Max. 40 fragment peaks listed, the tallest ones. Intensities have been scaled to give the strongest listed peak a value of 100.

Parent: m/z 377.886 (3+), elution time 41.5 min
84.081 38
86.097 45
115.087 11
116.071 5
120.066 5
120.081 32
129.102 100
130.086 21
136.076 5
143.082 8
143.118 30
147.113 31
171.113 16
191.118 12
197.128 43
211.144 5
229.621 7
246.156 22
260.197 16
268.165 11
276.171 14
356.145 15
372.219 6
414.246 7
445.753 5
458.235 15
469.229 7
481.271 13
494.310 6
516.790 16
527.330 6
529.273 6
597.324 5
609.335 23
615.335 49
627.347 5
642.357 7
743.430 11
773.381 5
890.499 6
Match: VAAFKPEELK [near certain]
Modified residues: none; Formula: C53H86N12O15; Monoisotopic mass: 1130.6336 Da; Intensity explained: 72%; Cleavages seen: 7 of 9; Organism: Caenorhabditis elegans; Specificity: one end was not made by the enzyme
What each peak is:
- 129.102: y1-H2O
- 615.335: y5
- 86.097: imm L/I
- 84.081: imm K-NH3
- 120.081: imm F
- 147.113: y1
- 143.118: a2
- 130.086: y1-NH3
- 171.113: b2
- 516.790: y9++
- 260.197: y2
- 356.145: int. PEE
- 276.171: int. FK
- 481.271: y8++
- 743.430: y6
- 115.087: int. AA-CO
- 143.082: int. AA
- 469.229: int. PEEL
- 890.499: y7
- 372.219: y6++
- 445.753: y7++
- 597.324: y5-H2O

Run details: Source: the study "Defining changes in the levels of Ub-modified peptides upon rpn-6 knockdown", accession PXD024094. Taxon: Caenorhabditis elegans. Experimental condition: material: whole worms; genotype: wild type; time: day 5 of adulthood; extract: diGly (K-ε-GG) peptide enrichment; treatment: vector RNAi (control). The sample was digested using trypsin. Setup: Q Exactive HF, HCD.